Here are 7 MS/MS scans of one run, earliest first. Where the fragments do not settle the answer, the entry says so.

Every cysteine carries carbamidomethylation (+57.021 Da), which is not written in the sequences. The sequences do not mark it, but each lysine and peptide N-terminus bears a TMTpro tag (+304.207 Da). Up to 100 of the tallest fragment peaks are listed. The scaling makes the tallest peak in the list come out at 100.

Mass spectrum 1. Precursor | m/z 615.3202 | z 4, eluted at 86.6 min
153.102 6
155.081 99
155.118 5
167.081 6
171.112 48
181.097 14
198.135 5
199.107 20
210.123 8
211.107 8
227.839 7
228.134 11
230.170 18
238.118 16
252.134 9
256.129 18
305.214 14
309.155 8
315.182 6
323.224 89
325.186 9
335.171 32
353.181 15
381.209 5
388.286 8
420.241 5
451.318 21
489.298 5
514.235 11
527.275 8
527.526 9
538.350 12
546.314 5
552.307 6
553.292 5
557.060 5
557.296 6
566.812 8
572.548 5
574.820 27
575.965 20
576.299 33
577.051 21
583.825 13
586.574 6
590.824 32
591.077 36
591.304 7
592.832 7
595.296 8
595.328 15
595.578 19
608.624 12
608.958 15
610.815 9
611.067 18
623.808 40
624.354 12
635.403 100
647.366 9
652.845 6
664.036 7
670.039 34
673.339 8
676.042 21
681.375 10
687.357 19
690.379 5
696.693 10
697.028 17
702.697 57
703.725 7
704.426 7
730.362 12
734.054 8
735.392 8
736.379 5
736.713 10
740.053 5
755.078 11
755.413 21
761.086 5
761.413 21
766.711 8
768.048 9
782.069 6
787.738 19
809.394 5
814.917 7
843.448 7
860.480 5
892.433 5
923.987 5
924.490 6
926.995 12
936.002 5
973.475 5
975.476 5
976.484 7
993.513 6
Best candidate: PGPTPSGTNVGSSGRS[+79.9663]PSK 75% / PGPTPSGTNVGS[+79.9663]SGRSPSK 10% / PGPTPSGTNVGSS[+79.9663]GRSPSK 10%
Species: Homo sapiens
Fragment assignments (top candidate):
int. GPT-H2O: 238.118
int. GPT: 256.129
intact tag: 305.214
int. GPTP: 353.181
y_1: 451.318
y_2: 538.350
y_8-H3PO4++: 546.314
y_9-H3PO4++: 574.820
precursor-H3PO4++++: 590.824
precursor-H3PO4++++ iso1: 591.077
y_8++: 595.296
precursor-H2O++++: 610.815
precursor-NH3++++: 611.067
y_9++: 623.808
y_10-H3PO4++: 624.354
y_3: 635.403
y_10++: 673.339
y_11-H3PO4++: 681.375
y_4-H3PO4: 704.426
y_11++: 730.362
y_13++: 809.394
y_15-H2O++: 892.433

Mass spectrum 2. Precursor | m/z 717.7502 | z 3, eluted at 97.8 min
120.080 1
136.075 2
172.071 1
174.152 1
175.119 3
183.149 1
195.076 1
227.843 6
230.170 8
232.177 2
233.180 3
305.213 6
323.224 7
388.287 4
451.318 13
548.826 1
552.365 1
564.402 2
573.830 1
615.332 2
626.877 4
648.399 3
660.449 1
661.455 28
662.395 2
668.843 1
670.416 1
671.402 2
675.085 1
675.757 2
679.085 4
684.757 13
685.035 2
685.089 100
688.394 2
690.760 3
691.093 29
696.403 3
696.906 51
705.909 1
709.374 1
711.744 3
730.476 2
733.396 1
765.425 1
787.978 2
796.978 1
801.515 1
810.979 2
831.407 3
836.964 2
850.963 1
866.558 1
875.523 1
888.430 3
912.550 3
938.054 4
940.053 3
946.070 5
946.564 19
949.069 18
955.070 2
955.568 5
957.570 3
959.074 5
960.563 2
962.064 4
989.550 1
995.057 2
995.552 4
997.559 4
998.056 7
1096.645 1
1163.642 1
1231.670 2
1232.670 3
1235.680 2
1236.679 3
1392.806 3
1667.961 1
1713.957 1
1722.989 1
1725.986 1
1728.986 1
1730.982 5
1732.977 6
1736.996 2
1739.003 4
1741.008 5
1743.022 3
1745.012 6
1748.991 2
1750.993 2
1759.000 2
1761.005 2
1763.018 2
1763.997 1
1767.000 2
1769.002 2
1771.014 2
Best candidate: KETERAS[+79.9663]PIK 99%
Cleavages seen: 7 of 9; Species: Homo sapiens
Fragment assignments:
intact tag: 305.213
y_1: 451.318
b_4++: 548.826
y_2: 564.402
b_5++: 626.877
y_3: 661.455
b_6++: 662.395
precursor-H3PO4+++: 685.089
b_7-H3PO4++: 696.906
precursor-H2O+++: 711.744
y_4-H3PO4: 730.476
y_5-H3PO4: 801.515
b_9++: 850.963
b_2: 866.558
b_4: 1096.645
b_7-H3PO4: 1392.806

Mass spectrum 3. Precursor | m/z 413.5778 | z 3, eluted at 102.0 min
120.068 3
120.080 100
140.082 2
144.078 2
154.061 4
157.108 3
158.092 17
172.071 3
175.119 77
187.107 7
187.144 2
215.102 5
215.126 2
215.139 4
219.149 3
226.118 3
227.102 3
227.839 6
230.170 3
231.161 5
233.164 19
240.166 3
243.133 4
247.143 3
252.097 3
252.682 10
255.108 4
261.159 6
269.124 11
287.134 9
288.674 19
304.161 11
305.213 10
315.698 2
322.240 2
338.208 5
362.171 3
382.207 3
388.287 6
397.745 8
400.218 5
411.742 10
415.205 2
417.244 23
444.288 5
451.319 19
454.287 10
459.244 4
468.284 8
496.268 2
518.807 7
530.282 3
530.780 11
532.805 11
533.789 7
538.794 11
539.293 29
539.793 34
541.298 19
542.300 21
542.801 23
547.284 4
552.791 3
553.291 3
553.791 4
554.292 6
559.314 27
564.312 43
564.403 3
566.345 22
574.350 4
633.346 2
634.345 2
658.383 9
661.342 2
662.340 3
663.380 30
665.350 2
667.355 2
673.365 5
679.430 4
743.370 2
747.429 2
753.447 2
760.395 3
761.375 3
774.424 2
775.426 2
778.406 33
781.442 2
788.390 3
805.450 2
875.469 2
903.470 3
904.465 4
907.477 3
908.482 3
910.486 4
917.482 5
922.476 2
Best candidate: RDVFLER 99%
Cleavages seen: 6 of 6; Species: Homo sapiens
Fragment assignments:
imm F: 120.080
y_1-H2O: 157.108
y_1-NH3: 158.092
y_1: 175.119
int. DV-CO: 187.107
int. DV: 215.102
int. LE-CO: 215.139
int. VF-CO: 219.149
b_1++: 231.161
int. FL-CO: 233.164
int. LE: 243.133
int. VF: 247.143
int. FL: 261.159
y_2-NH3: 287.134
b_2++: 288.674
y_2: 304.161
intact tag: 305.213
b_3++: 338.208
int. DVF: 362.171
y_3-NH3: 400.218
b_4++: 411.742
y_3: 417.244
b_5++: 468.284
b_6++: 532.805
y_4-NH3: 547.284
b_2-NH3: 559.314
y_4: 564.312
b_3-NH3: 658.383
y_5: 663.380
y_6-H2O: 760.395
y_6-NH3: 761.375
y_6: 778.406
b_4-NH3: 805.450

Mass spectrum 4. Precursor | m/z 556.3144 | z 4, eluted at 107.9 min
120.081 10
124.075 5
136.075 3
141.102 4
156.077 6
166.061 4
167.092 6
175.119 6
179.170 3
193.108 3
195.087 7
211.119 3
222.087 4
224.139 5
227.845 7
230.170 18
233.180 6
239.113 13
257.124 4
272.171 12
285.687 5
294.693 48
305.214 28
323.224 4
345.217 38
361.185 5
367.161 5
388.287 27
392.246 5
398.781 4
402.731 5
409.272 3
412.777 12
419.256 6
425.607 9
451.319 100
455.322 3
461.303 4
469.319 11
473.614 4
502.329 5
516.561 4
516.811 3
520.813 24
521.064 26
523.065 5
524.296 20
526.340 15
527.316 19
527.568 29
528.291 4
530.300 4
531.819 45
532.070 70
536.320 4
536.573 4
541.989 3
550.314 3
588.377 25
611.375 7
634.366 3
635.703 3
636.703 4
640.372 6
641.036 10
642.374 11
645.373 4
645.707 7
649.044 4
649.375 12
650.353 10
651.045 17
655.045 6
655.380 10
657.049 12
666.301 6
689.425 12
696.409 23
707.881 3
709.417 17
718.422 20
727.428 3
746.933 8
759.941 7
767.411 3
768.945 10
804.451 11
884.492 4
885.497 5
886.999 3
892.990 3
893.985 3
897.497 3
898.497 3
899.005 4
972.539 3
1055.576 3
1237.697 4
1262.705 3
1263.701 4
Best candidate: SKLNTS[+79.9663]VDTHK 65% / SKLNT[+79.9663]SVDTHK 30%
Species: Homo sapiens
Fragment assignments (top candidate):
y_2++: 294.693
intact tag: 305.214
y_3++: 345.217
b_1: 392.246
y_4++: 402.731
b_2++: 412.777
y_1: 451.319
b_3++: 469.319
b_4++: 526.340
precursor-H3PO4++++: 531.819
precursor-H3PO4++++ iso1: 532.070
y_2: 588.377
b_6-H3PO4++: 611.375
y_3: 689.425
b_8-H3PO4++: 718.422
b_8++: 767.411
b_9-H3PO4++: 768.945
y_4: 804.451
y_6-H3PO4: 972.539

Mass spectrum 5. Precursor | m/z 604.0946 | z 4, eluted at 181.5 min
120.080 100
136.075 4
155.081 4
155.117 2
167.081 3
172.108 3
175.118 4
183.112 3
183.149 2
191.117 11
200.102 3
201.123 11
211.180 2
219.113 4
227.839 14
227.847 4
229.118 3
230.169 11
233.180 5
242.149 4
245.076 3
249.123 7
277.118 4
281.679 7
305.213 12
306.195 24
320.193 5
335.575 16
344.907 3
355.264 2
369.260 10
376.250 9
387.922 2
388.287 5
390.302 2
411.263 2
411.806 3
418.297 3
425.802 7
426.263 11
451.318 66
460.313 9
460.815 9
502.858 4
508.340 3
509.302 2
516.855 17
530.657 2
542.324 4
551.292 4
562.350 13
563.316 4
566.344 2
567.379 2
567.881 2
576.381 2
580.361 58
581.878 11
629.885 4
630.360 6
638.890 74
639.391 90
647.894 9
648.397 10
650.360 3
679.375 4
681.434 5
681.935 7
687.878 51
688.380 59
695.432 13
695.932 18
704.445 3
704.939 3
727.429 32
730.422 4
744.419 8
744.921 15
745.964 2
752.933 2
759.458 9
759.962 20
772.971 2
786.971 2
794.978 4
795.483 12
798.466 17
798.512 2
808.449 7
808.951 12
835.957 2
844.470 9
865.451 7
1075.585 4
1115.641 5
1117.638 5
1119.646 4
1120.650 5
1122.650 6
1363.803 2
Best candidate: KIS[+79.9663]LEDIQAFEK 99%
Cleavages seen: 10 of 11; Species: Homo sapiens
Fragment assignments:
imm F: 120.080
int. QA-CO: 172.108
int. AF-CO: 191.117
int. QA: 200.102
int. DI-CO: 201.123
int. AF: 219.113
int. DI: 229.118
int. IQ: 242.149
int. ED: 245.076
int. FE-CO: 249.123
int. FE: 277.118
y_2-H2O++: 281.679
intact tag: 305.213
b_1++: 369.260
b_2++: 425.802
y_1: 451.318
b_3-H3PO4++: 460.313
b_3-H3PO4++ iso1: 460.815
b_3++: 509.302
b_4-H3PO4++: 516.855
y_2-H2O: 562.350
y_2: 580.361
b_5++: 630.360
b_6-H3PO4++: 638.890
b_6-H3PO4++ iso1: 639.391
b_6++: 687.878
b_6++ iso1: 688.380
b_7-H3PO4++: 695.432
b_7-H3PO4++ iso1: 695.932
y_3: 727.429
b_7++: 744.419
b_8-H3PO4++: 759.458
b_9-H3PO4++: 794.978
y_4: 798.466
b_8++: 808.449
b_8++ iso1: 808.951

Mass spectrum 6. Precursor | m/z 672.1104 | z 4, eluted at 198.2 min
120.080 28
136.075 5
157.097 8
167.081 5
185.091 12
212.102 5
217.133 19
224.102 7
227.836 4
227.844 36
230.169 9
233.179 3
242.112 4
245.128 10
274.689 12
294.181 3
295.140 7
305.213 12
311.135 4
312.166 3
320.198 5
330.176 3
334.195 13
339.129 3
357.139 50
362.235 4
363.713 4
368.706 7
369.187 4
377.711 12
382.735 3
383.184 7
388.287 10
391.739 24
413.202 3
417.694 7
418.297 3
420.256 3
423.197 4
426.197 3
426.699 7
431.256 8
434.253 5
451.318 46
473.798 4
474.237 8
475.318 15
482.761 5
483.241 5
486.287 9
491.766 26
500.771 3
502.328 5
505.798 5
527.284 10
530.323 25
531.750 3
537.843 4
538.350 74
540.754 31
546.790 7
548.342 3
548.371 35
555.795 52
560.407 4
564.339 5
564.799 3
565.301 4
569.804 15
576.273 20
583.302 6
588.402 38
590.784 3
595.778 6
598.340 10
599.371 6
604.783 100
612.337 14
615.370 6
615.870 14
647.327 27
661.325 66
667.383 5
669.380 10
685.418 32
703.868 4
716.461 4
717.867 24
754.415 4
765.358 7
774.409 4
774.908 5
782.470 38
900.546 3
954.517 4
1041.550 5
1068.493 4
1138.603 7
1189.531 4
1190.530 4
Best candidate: GS[+79.9663]VHSLDAGLLLPSGDPFSK 99%
Cleavages seen: 16 of 19; Species: Homo sapiens
Fragment assignments:
imm F: 120.080
int. PS-CO: 157.097
int. PS-H2O: 167.081
int. PS: 185.091
int. PF-CO: 217.133
int. PSG-H2O: 224.102
int. PSG: 242.112
int. PF: 245.128
intact tag: 305.213
b_4-H3PO4++: 334.195
int. PSGD: 357.139
b_1: 362.235
b_5-H3PO4++: 377.711
y_4-H2O++: 382.735
b_4++: 383.184
y_4++: 391.739
b_5-H2O++: 417.694
b_5++: 426.699
b_2-H3PO4: 431.256
b_6-H3PO4++: 434.253
y_1: 451.318
b_6-H2O++: 474.237
b_6++: 483.241
b_7-H3PO4++: 491.766
b_8-H3PO4++: 527.284
b_3-H3PO4: 530.323
b_7-H2O++: 531.750
y_2: 538.350
b_7++: 540.754
b_9-H3PO4++: 555.795
y_8++: 569.804
b_8++: 576.273
b_9-H2O++: 595.778
b_9++: 604.783
b_10-H3PO4++: 612.337
b_10++: 661.325
b_4-H3PO4: 667.383
y_3: 685.418
b_11++: 717.867
b_5-H3PO4: 754.415
b_4: 765.358
b_12++: 774.409
b_12++ iso1: 774.908
y_4: 782.470
y_6: 954.517
y_7: 1041.550
y_8: 1138.603

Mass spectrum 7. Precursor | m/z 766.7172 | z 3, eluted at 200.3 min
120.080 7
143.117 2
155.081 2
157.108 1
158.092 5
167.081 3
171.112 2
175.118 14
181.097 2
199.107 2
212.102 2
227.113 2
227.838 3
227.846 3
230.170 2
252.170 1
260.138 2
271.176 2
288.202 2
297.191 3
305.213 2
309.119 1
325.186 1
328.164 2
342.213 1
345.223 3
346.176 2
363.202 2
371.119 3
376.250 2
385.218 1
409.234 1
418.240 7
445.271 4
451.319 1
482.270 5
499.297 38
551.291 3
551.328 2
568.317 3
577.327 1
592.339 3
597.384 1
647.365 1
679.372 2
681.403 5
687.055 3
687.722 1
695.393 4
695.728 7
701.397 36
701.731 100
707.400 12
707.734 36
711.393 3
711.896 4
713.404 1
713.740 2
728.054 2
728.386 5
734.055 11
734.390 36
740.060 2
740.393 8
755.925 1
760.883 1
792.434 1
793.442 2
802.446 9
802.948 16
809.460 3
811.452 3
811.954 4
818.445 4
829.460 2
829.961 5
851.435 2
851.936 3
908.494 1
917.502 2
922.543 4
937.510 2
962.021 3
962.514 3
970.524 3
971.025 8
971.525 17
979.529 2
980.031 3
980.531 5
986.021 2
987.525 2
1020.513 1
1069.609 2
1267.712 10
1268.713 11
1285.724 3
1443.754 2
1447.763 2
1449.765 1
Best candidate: AS[+79.9663]FSRPTFLQLS[+79.9663]PGGLR 98%
Cleavages seen: 6 of 16; Species: Homo sapiens
Fragment assignments:
imm F: 120.080
y_1-H2O: 157.108
y_1-NH3: 158.092
y_1: 175.118
int. PGG: 212.102
y_2-NH3: 271.176
y_2: 288.202
intact tag: 305.213
int. PGGL: 325.186
int. PTF-H2O: 328.164
y_3: 345.223
int. PTF: 346.176
b_1: 376.250
y_4-NH3: 385.218
b_5-H3PO4++: 418.240
b_2-H3PO4: 445.271
y_5-NH3: 482.270
y_5: 499.297
y_6-H3PO4: 568.317
b_3-H3PO4: 592.339
b_9-H3PO4++: 647.365
b_4-H3PO4: 679.372
y_7-H3PO4: 681.403
b_10-H3PO4++: 711.393
b_10-H3PO4++ iso1: 711.896
precursor-H3PO4+++: 734.055
y_14-H3PO4++: 755.925
y_8-H3PO4: 809.460
y_15-H3PO4++: 829.460
y_15-H3PO4++ iso1: 829.961
b_12-H3PO4++: 851.435
b_12-H3PO4++ iso1: 851.936
y_9-H3PO4: 922.543
y_9: 1020.513
y_10-H3PO4: 1069.609
y_12-H3PO4: 1267.712
y_12-H3PO4 iso1: 1268.713

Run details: organism=Homo sapiens. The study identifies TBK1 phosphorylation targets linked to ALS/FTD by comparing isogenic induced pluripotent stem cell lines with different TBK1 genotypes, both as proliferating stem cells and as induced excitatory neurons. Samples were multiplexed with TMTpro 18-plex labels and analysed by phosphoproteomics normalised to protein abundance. Conditions of this sample: method: TMTpro 18-plex, Orbitrap HCD MS2. The digesting enzyme was trypsin. Fragmentation was carried out by HCD.